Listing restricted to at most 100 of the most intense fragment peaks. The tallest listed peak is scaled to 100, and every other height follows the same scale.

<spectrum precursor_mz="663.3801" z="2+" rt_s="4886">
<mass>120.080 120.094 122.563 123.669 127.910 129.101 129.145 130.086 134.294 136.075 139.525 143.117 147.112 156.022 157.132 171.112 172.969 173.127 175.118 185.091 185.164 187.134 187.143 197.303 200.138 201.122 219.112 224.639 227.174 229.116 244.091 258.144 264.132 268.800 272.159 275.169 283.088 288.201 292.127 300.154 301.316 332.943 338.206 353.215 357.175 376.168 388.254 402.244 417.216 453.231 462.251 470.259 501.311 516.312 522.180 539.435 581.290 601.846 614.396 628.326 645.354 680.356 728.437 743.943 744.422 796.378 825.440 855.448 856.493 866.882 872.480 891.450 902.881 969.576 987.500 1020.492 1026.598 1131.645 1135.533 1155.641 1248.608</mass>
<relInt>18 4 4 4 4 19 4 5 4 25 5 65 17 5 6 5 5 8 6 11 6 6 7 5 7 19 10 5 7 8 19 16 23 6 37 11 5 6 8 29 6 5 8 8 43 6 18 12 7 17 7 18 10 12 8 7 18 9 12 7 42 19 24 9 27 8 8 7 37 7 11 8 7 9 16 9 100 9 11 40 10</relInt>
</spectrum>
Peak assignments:
- 175.118: y1
- 288.201: y2
- 402.244: y3
- 501.311: y4
- 614.396: y5
- 728.437: y6
- 856.493: y7
- 969.576: y8
- 1026.598: y9
- 1155.641: y10
- 171.112: b1
- 300.154: b2
- 357.175: b3
- 470.259: b4
- 825.440: b7
- 581.290: b5-NH3
- 143.117: a1
- 272.159: a2
Likeliest peptide: [Carbamidomethyl]-IEGLQNLVNLR - good, 85%
Mods: carbamidomethylation on the N-terminus | Chemical formula: C57H100N18O18 | Calculated monoisotopic mass: 1324.7463 Da | Mass error: -0.5 ppm | Explained intensity: 43% | Bonds covered: 10 of 10 | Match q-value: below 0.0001 | Protein match: Protein phosphatase 1 regulatory subunit 7 (PPP1R7, Q15435) | Location: 245-255 | Order taken from the database: none

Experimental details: Sample species: Homo sapiens. The digestion used trypsin. Which instrument and fragmentation? Orbitrap Fusion Lumos and HCD.